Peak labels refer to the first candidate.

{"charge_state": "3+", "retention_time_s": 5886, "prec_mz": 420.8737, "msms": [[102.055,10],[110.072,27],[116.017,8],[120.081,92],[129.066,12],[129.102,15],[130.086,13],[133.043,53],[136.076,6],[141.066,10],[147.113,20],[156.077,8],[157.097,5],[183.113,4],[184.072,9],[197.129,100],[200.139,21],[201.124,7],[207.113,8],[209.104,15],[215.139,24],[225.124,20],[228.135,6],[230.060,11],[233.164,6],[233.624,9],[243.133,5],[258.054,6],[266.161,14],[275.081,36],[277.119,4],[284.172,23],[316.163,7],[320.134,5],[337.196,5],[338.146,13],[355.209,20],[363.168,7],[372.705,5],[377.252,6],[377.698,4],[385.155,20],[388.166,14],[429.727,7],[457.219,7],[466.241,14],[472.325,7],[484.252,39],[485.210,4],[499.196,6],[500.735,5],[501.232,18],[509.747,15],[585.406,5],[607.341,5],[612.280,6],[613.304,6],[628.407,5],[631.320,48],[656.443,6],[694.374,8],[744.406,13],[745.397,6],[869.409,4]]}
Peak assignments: 120.081 [Imm-F], 133.043 [Imm-C(cam)], 631.320 [y5+], 484.252 [y4+], 275.081 [internal-C[Carbamidomethyl]N], 110.072 [Imm-H], 215.139 [a2+], 284.172 [y2+], 200.139 [internal-NL-CO], 147.113 [y1+], 385.155 [b3-H2O+], 225.124 [b2-H2O+], 355.209 [y3+], 501.232 [y8-NH3++], 129.102 [y1-H2O+], 509.747 [y8++], 209.104 [internal-AH], 466.241 [y4-H2O+], 266.161 [y2-H2O+], 388.166 [internal-LC[Carbamidomethyl]N], 130.086 [y1-NH3+], 744.406 [y6+], 338.146 [internal-EAH], 102.055 [a1+], 233.624 [y4-H2O++], 429.727 [y7++], 316.163 [y5++], 612.280 [b5-H2O+], 613.304 [y5-H2O+], 499.196 [b4-H2O+], 228.135 [internal-NL], 320.134 [internal-EAH-H2O], 500.735 [y8-H2O++], 372.705 [y6++], 337.196 [y3-H2O+], 243.133 [b2+], 277.119 [internal-FE]
Best candidate: ELC[Carbamidomethyl]NLFEAHK (confident)
Modified residues: carbamidomethylation on C3; Molecular formula: C55H85N15O17S; Calculated monoisotopic mass: 1259.5969 Da; Precursor mass error: +1.9 ppm; Intensity explained: 71%; Backbone bonds with an ion: 8 of 9; Source protein: 2-acylglycerol O-acyltransferase 2 (MOGAT2, Q3SYC2); Protein positions: 311-320; Species: Homo sapiens; Measured neutral mass: 1259.599 Da; Order not shown by the fragments: E1-L2

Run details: Sample origin: Homo sapiens. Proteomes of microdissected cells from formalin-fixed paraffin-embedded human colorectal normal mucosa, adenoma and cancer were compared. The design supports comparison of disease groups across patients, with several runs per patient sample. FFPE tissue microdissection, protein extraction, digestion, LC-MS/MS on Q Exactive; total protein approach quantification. Experimental condition: material: colorectal tissue, microdissected cells (FFPE); clinical group: adenoma. Digestion was done with trypsin. The experiment used HCD for fragmentation.